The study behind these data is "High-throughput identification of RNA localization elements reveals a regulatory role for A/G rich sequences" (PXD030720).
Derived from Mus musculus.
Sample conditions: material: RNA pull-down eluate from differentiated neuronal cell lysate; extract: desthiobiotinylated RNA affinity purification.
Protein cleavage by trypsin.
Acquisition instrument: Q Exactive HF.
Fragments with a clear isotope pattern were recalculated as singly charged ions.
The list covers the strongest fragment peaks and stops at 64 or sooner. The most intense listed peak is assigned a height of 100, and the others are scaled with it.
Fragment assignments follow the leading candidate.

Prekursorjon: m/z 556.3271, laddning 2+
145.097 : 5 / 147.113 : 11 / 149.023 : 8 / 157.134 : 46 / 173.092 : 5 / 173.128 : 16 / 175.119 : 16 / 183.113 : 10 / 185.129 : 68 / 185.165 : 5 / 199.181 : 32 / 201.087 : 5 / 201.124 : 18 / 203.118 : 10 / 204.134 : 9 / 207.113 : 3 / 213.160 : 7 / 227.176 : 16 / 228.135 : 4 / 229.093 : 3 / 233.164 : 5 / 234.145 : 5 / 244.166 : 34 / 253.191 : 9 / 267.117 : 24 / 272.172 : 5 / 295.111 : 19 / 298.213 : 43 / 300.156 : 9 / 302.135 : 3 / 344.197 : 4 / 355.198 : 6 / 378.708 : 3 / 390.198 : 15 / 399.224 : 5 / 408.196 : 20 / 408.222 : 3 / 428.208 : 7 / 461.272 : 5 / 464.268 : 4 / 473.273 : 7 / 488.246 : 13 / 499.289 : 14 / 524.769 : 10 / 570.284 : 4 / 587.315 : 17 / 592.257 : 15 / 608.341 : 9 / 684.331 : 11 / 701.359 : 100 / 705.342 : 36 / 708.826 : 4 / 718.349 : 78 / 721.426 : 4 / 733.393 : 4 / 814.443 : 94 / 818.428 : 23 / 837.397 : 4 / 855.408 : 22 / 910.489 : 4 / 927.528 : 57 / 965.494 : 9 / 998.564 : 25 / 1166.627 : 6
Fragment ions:
147.113 y1 +K
244.166 y2 +P
473.273 y4 +TQ
587.315 y5 +N
701.359 y6 +N
814.443 y7 +L
927.528 y8 +L
464.268 y8²⁺
998.564 y9 +A
185.129 b2 +LA
298.213 b3 +L
355.198 y3-NH3
570.284 y5-NH3
684.331 y6-NH3
157.134 a2
199.181 LL-CO internal
227.176 LL internal
228.135 LN internal
229.093 NN internal
Interpretation: LALLNNTQPK (very strong)
PTMs: none; Chemical formula: C49H86N14O15; Explained intensity: 53%; Backbone bonds with an ion: 8 of 9; Observed mass: 1110.640 Da; Residues whose order the peaks leave open: T7-Q8